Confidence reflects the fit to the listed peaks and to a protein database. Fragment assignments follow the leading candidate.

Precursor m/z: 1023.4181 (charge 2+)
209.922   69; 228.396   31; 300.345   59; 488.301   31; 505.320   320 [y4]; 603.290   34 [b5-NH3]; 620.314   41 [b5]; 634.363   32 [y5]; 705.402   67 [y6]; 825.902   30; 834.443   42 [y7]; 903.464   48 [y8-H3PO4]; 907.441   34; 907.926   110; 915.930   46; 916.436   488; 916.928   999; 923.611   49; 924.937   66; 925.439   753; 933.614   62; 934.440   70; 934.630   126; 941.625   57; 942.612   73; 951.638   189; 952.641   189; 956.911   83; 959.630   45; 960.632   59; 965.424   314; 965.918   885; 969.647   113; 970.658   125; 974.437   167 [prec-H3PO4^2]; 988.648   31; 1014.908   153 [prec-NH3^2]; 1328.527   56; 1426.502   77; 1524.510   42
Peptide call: QAR(+6)EES(ph)EES(ph)EAEPVQR(+6)
Match probability: 0.90
Chemical formula: C62[13C]12H122N24O39P2 | Precursor mass error: +1.8 ppm | Intensity explained: 14% | Backbone bonds with an ion: 5 of 15 | From protein: HIRA-interacting protein 3 (HIRIP3, Q9BW71) | Location: 191-206 | Protein's organism: Homo sapiens | Order not shown by the fragments: Q1-E5, S6-S9, P13-R16

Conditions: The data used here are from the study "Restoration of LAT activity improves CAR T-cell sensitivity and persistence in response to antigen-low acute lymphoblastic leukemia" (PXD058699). This sample is of Homo sapiens origin. Experimental condition: strain: Jurkat (CD22BBz CAR clone) co-incubated with NALM6; material: cells; time: 15 min co-incubation; extract: phosphopeptides (TiO2 and Fe-NTA enrichment); fraction: high pH fraction 6. Protease for the digest: trypsin. The mass spectrometer used was Q Exactive HF-X, with HCD as the fragmentation method.